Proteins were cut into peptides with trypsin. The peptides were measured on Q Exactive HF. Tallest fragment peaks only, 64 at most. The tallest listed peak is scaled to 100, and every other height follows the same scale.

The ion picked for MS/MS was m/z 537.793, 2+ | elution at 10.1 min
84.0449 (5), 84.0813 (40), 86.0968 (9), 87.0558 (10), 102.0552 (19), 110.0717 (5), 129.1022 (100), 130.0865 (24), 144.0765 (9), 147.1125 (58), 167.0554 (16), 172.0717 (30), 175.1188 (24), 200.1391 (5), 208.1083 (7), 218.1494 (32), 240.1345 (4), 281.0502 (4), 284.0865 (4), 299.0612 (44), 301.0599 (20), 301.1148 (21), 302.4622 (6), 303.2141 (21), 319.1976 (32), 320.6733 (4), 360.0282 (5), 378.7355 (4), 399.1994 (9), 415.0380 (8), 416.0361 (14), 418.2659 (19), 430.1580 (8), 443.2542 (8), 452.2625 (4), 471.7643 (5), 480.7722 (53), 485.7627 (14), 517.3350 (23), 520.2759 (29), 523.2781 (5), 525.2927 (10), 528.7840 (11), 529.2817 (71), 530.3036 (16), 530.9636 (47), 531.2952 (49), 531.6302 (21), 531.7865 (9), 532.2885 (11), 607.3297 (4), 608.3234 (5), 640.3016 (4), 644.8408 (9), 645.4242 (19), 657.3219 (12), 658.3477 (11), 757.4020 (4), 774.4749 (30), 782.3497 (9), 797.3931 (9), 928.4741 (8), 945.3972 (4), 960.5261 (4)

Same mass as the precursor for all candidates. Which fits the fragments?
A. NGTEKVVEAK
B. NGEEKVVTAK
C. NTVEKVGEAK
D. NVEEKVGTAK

B. Looking at matched b and y ions, we get 7 for A, 15 for B, 5 for C and 6 for D.

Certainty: 99%
Ions assigned: 147.1125 (y1) | 218.1494 (y2) | 319.1976 (y3) | 418.2659 (y4) | 517.3350 (y5) | 645.4242 (y6) | 774.4749 (y7) | 452.2625 (y8(2+)) | 960.5261 (y9) | 480.7722 (y9(2+)) | 172.0717 (b2) | 301.1148 (b3) | 430.1580 (b4) | 657.3219 (b6) | 928.4741 (b9) | 129.1022 (y1-18) | 130.0865 (y1-17) | 200.1391 (y2-18) | 378.7355 (y7-18(2+)) | 443.2542 (y8-18(2+)) | 471.7643 (y9-18(2+)) | 284.0865 (b3-17) | 640.3016 (b6-17) | 87.0558 (a1) | 144.0765 (a2) | 528.7840 (prec-18(2+)) | 529.2817 (prec-17(2+)) | 84.0449 (immonium E-18) | 84.0813 (immonium K-17) | 102.0552 (immonium E)